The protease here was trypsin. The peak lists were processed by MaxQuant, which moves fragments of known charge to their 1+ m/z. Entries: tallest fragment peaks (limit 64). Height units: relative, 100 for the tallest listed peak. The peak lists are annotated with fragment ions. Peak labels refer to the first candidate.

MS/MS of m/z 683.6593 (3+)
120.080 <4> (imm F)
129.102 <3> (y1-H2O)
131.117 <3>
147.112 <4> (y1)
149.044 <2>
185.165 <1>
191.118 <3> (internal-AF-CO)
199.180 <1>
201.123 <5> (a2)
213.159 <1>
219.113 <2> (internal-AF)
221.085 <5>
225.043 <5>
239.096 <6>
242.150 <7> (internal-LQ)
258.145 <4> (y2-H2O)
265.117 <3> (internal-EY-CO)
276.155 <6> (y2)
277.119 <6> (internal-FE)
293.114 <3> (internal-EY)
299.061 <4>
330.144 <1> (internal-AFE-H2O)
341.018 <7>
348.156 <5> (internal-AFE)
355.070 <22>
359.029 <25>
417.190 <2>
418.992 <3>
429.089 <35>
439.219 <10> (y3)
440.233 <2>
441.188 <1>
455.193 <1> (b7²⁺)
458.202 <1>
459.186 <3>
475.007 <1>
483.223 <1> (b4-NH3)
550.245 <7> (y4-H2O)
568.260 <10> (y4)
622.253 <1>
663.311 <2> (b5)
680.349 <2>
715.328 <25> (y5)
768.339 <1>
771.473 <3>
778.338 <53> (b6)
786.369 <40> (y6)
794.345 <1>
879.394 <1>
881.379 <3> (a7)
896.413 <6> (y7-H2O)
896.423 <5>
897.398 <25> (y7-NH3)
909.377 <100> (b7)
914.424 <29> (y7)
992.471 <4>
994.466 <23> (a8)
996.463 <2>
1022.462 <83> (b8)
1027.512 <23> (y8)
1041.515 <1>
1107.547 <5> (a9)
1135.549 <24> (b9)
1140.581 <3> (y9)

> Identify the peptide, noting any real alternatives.
DLDRYDMILQAFEYEK
Confidence: very high

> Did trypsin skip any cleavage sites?
The peptide has 1, after R4.

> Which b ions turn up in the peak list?
b5, b6, b7, b8 and b9.